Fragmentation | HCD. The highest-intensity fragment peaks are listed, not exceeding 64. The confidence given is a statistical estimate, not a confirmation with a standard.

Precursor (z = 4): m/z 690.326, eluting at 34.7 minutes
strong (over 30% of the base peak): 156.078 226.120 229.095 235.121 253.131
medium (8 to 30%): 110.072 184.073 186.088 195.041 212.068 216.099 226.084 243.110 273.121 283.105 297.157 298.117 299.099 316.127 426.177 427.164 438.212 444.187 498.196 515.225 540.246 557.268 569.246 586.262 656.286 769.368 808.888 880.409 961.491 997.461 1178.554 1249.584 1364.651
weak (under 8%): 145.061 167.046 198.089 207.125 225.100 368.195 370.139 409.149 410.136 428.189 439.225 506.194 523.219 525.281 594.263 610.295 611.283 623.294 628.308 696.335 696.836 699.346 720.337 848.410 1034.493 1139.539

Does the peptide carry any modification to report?
No, none.

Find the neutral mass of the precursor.
Using (m/z − 1.00728) × 4, the mass is 2757.275 Da.

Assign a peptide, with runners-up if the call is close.
  NNSQIASGQNQPQAAAGSHQLSMGQPH: 0.99

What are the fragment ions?
156.078 is y1+, 253.131 is y2+, 438.212 is y4+, 656.286 is y6+, 769.368 is y7+, 1034.493 is y9+, 1178.554 is y11+, 1249.584 is y12+, 696.335 is y14++, 808.888 is y16++, 229.095 is b2+, 316.127 is b3+, 444.187 is b4+, 557.268 is b5+, 628.308 is b6+, 235.121 is y2-H2O+, 880.409 is y8-NH3+, 212.068 is b2-NH3+, 298.117 is b3-H2O+, 299.099 is b3-NH3+, 426.177 is b4-H2O+, 427.164 is b4-NH3+, 540.246 is b5-NH3+, 610.295 is b6-H2O+, 611.283 is b6-NH3+, 145.061 is int(SG), 186.088 is int(GQ), 198.089 is int(SQ-H2O), 216.099 is int(SQ), 225.100 is int(SH), 226.120 is int(QP), 243.110 is int(QN), 273.121 is int(SGQ), 297.157 is int(PQA), 368.195 is int(PQAA), 428.189 is int(GQNQ), 110.072 is Imm-H, 696.836 is y14++ isotope

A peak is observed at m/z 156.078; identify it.
m/z 156.078 is assigned as y1+, that is, the last residue (H), charge 1+.

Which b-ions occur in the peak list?
b2, b3, b4, b5 and b6.

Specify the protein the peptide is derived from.
Rho GTPase-activating protein 17 (ARHGAP17, Q68EM7), residues 593 to 619.

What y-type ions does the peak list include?
y1, y2, y4, y6, y7, y9, y11, y12, y14 and y16.